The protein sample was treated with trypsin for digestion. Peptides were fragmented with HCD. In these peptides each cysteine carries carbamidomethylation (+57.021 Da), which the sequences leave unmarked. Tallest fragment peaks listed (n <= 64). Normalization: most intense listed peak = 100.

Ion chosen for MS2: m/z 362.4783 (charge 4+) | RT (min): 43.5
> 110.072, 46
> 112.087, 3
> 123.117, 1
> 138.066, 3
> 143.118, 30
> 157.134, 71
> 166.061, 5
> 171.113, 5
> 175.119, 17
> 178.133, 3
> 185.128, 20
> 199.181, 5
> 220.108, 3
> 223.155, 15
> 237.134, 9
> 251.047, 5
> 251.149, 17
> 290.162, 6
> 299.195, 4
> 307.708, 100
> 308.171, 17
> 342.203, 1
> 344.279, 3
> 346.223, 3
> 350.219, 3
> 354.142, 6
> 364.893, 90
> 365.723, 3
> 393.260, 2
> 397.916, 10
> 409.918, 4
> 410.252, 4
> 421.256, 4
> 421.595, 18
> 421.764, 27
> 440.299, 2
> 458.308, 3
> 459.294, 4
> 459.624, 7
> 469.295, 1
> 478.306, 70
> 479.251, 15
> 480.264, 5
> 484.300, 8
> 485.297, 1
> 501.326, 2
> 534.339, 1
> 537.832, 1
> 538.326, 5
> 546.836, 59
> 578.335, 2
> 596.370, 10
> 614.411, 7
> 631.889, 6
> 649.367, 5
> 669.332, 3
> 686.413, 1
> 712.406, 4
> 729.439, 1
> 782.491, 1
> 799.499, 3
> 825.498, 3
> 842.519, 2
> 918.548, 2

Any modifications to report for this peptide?
None.

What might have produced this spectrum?
ALAVHLLDLGLRR
ID confidence: confident
Alternative assignments: none in contention

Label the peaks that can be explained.
imm(H) at 110.07 | imm(R-NH3) at 112.09 | internal-AV-CO at 143.12 | a2 at 157.13 | internal-AV at 171.11 | y1 at 175.12 | b2 at 185.13 | internal-HL-CO at 223.16 | internal-VH at 237.13 | internal-HL at 251.15 | y5-NH3^2 at 299.20 | y5^2 at 307.71 | internal-AVH at 308.17 | internal-LLD at 342.20 | internal-VHL at 350.22 | y9^3 at 364.89 | y10^3 at 397.92 | internal-LAVH at 421.26 | y11^3 at 421.60 | y7^2 at 421.76 | internal-LGLR at 440.30 | y12^3 at 459.29 | y8^2 at 478.31 | y4-NH3 at 484.30 | y4 at 501.33 | y9-H2O^2 at 537.83 | y9-NH3^2 at 538.33 | y9^2 at 546.84 | y10^2 at 596.37 | y5 at 614.41 | y11^2 at 631.89 | y6-NH3 at 712.41 | y6 at 729.44 | y7-NH3 at 825.50 | y7 at 842.52

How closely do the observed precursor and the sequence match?
The computed m/z is 362.4780; the error is therefore +0.7 ppm.